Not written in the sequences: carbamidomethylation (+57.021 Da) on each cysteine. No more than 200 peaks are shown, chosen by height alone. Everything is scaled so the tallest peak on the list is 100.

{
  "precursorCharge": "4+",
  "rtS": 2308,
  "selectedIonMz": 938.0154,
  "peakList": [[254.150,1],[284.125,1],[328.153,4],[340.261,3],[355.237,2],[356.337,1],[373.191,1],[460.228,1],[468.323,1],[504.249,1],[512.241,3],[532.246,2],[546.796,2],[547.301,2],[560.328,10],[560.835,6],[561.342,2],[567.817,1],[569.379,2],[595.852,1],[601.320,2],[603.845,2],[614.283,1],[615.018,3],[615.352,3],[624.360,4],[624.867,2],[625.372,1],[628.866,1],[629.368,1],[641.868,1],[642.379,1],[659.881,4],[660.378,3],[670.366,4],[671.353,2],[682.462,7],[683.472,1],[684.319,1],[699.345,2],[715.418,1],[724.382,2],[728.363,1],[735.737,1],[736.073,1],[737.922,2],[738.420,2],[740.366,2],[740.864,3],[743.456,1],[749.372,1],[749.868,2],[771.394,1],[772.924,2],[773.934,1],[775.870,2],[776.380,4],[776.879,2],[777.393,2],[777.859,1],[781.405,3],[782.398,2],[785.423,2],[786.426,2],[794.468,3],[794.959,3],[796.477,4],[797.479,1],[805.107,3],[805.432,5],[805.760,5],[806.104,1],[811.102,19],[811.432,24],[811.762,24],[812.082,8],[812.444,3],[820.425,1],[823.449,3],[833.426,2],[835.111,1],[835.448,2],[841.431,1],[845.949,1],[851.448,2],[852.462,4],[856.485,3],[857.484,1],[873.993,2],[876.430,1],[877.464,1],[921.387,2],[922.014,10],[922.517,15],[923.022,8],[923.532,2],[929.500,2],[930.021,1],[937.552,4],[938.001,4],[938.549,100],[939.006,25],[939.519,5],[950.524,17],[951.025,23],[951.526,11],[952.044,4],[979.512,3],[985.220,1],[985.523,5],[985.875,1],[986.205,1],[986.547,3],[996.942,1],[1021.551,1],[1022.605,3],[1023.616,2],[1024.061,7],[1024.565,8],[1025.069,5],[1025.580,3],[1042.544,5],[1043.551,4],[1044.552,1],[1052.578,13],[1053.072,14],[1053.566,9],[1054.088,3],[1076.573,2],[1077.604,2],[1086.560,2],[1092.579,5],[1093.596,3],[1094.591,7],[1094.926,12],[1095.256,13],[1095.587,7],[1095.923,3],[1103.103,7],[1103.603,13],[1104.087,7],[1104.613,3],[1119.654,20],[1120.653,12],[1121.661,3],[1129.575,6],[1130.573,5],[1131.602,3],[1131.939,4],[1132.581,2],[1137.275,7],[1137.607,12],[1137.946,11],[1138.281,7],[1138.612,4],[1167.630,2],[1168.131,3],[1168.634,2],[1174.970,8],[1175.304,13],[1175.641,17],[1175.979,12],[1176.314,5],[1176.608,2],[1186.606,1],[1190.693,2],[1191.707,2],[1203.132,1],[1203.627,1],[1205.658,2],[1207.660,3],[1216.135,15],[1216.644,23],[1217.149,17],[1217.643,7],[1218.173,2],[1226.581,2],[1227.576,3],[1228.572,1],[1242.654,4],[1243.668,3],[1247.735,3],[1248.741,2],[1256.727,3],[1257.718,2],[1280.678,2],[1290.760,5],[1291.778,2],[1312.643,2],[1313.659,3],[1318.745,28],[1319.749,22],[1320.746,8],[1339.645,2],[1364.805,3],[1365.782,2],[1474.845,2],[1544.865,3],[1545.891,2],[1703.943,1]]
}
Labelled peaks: 569.379 (y5), 682.462 (y6 +L), 1022.605 (y9 +PQD), 1119.654 (y10 +P), 560.328 (y10++), 1256.727 (y11 +H), 628.866 (y11++), 1474.845 (y13 +FA), 737.922 (y13++), 794.468 (y14++ +I), 922.014 (y17++ +PSA), 615.018 (y17+++), 950.524 (y18++ +G), 1024.061 (y19++ +F), 1052.578 (y20++ +G), 1103.103 (y21++ +T), 735.737 (y21+++), 1167.630 (y22++ +E), 1216.135 (y23++ +P), 811.102 (y23+++), 1094.591 (y32+++), 1137.275 (y33+++ +Q), 1174.970 (y34+++ +L), 340.261 (b3 +ILL), 468.323 (b4 +Q), 796.477 (b7 +GDR), 1077.604 (b10 +PPS), 1190.693 (b11 +L), 595.852 (b11++), 1247.735 (b12 +G), 624.360 (b12++), 1318.745 (b13 +A), 659.881 (b13++), 1544.865 (b15 +PE), 772.924 (b15++), 823.449 (b16++ +T), 877.464 (b26+++), 1242.654 (y24-H2O++), 1129.575 (b23-NH3++), 1203.132 (b24-NH3++), 1290.760 (a13), 328.153 (int. PET), 355.237 (int. LLQ), 532.246 (int. PETGF), 560.835 (y10++ isotope), 561.342 (y10++ 2nd isotope), 615.352 (y17+++ isotope), 624.867 (b12++ isotope), 625.372 (b12++ 2nd isotope), 629.368 (y11++ isotope), 660.378 (b13++ isotope), 736.073 (y21+++ isotope), 738.420 (y13++ isotope), 797.479 (b7 isotope), 811.432 (y23+++ isotope), 811.762 (y23+++ 2nd isotope), 922.517 (y17++ isotope), 923.022 (y17++ 2nd isotope), 923.532 (y17++ 3rd isotope), 951.025 (y18++ isotope), 951.526 (y18++ 2nd isotope), 1023.616 (y9 isotope), 1024.565 (y19++ isotope), 1025.069 (y19++ 2nd isotope), 1053.072 (y20++ isotope), 1053.566 (y20++ 2nd isotope), 1094.926 (y32+++ isotope), 1095.256 (y32+++ 2nd isotope), 1095.587 (y32+++ 3rd isotope), 1103.603 (y21++ isotope), 1120.653 (y10 isotope), 1121.661 (y10 2nd isotope), 1137.607 (y33+++ isotope), 1137.946 (y33+++ 2nd isotope), 1138.281 (y33+++ 3rd isotope), 1168.131 (y22++ isotope), 1168.634 (y22++ 2nd isotope), 1175.304 (y34+++ isotope), 1175.641 (y34+++ 2nd isotope), 1175.979 (y34+++ 3rd isotope), 1203.627 (b24-NH3++ isotope), 1216.644 (y23++ isotope), 1217.149 (y23++ 2nd isotope), 1217.643 (y23++ 3rd isotope), 1248.741 (b12 isotope), 1319.749 (b13 isotope), 1320.746 (b13 2nd isotope)
Sequence: ILLQGDRPPSLGAPETGFGPSAIFAHPPQDLPALLR
Estimated probability: 0.90
PTMs: none | Calculated mass: 3748.0101 Da | Error: +6.0 ppm | Bond coverage: 21 of 35 | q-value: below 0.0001 | Source protein: Uncharacterized protein (MXAN_2602, Q1D952) | Neutral mass: 3748.032 Da
Probably co-isolated: LFENHPEMDIIGTALSGEAALEEVPK/3 at m/z 937.47, with 504.249 (b4), 601.320 (y5), 856.485 (y8), 985.523 (y9), 1042.544 (y10), 1339.645 (b11)

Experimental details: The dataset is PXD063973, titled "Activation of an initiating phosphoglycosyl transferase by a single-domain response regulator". The sample material stems from Myxococcus xanthus DK 1622. Experimental condition: strain: DK1622 background; material: cells. Proteolysis: trypsin. Instrument: Orbitrap Exploris 480, HCD.